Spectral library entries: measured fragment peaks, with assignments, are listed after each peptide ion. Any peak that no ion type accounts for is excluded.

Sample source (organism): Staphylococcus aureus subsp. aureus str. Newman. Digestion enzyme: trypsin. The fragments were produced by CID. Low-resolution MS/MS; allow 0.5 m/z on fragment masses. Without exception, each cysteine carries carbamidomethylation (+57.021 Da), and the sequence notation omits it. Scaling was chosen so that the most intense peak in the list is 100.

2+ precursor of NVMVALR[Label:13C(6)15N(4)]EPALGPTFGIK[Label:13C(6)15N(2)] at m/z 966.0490
```text
345.11   10% b3
472.36   9% y4
555.34   7% y5-H2O
610.40   8% b6-H2O
670.49   14% y6
679.95   8% b13++
727.47   48% y7
728.50   7% y7 13C
735.46   7% y14-H2O++
794.52   33% b7
795.52   7% b7 13C
840.62   19% y8
859.73   23% y16++
895.65   10% a8
923.59   55% b8
924.61   19% b8 13C
957.38   11% p-H2O++
1008.70   53% y10
1009.67   7% y10 13C
1063.68   7% a10
1091.75   36% b10
1092.75   14% b10 13C
1119.71   9% y11-H2O
1137.75   16% y11
1204.76   100% b11
1205.78   37% b11 13C
1261.84   50% b12
1262.90   19% b12 13C
1303.89   17% y12
1416.89   10% y13
1459.75   10% b14
1487.99   21% y14
1489.01   6% y14 13C
1587.22   10% y15
1606.84   15% b15
1664.00   12% b16
```
Certainty: 99%

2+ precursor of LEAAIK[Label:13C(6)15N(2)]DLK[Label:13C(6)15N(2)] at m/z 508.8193
```text
155.14   2% y1
215.08   6% a2
243.09   10% b2
250.18   7% y2-H2O
268.18   44% y2
314.21   3% b3
387.68   15% y7++
498.40   4% b5
499.61   24% p-H2O++
519.36   3% y4
634.52   2% b6
703.49   7% y6
731.44   8% b7-H2O
749.47   100% b7
750.43   3% b7 13C
756.49   3% y7-H2O
774.51   38% y7
862.52   4% b8
903.57   3% y8
```
Certainty: 99%

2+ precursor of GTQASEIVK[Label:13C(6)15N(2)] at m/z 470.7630
```text
155.07   3% y1
159.03   3% b2
254.20   3% y2
269.15   4% b3-H2O
287.11   3% b3
340.23   2% b4-H2O
341.20   3% b4-NH3
358.20   9% b4
367.25   2% y3
382.82   22% y7-H2O++
391.72   62% y7++
427.25   2% b5-H2O
442.31   4% y8++
461.69   100% p-H2O++
496.37   5% y4
583.39   21% y5
654.44   49% y6
687.26   3% b7
768.45   3% b8-H2O
782.53   21% y7
786.43   16% b8
```
Certainty: 99%